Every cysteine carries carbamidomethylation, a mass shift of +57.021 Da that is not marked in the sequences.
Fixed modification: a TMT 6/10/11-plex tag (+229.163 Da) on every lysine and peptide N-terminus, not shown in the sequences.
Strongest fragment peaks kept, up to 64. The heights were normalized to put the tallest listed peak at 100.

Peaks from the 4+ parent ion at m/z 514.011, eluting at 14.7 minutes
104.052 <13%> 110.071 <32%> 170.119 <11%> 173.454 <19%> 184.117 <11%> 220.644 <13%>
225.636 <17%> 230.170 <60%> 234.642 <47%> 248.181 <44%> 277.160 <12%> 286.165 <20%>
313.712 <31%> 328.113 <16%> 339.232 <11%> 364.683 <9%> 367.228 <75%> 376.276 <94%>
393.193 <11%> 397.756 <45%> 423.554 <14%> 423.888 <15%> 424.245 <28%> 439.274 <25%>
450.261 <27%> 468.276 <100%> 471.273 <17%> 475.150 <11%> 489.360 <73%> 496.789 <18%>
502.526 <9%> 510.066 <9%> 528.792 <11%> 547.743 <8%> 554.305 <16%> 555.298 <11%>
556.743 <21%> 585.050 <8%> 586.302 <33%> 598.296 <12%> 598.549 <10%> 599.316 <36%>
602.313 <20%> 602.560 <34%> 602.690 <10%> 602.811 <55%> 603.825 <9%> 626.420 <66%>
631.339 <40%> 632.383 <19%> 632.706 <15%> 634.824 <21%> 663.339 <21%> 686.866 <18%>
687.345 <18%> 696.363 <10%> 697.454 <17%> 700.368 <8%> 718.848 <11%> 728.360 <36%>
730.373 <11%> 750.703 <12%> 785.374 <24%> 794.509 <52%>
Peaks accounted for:
104.05	M immonium
110.07	H immonium
184.12	b1(2+)
225.64	b2-H2O(2+)
230.17	whole tag
234.64	b2(2+)
313.71	y3(2+)
328.11	internal PDD
339.23	a1
364.68	b4(2+)
367.23	b1
376.28	y1
393.19	b5(2+)
397.76	y5(2+)
423.55	y9(3+)
423.89	y9(3+) iso1
439.27	y6-CH4SO(2+)
450.26	b2-H2O
468.28	b2
471.27	y6(2+)
475.15	internal PDDM(ox)
489.36	y2
496.79	y7-CH4SO(2+)
528.79	y7(2+)
547.74	b8-H2O(2+)
554.31	y8-CH4SO(2+)
556.74	b8(2+)
586.30	y8(2+)
599.32	b3
626.42	y3
631.34	y10-CH4SO(2+)
634.82	y9(2+)
663.34	y10(2+)
697.45	y4
700.37	a4
718.85	y11-H2O(2+)
728.36	b4
785.37	b5
794.51	y5
Ranking:
* HTMEGPDDM(ox)PAHIK, probability 0.99
Mods: oxidation on M9 | Molecular formula: C82[13C]8H143N21[15N]2O27S2 | Theoretical neutral mass: 2052.0174 Da | Explained intensity: 73% | Backbone bonds with an ion: 13 of 13 | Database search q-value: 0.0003 | Neutral mass: 2052.015 Da

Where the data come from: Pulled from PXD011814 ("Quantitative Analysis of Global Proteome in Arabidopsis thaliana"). Sample from Arabidopsis thaliana. Experimental condition: material: seedling. enzyme=trypsin. The instrument was Q Exactive, and the fragmentation method was HCD.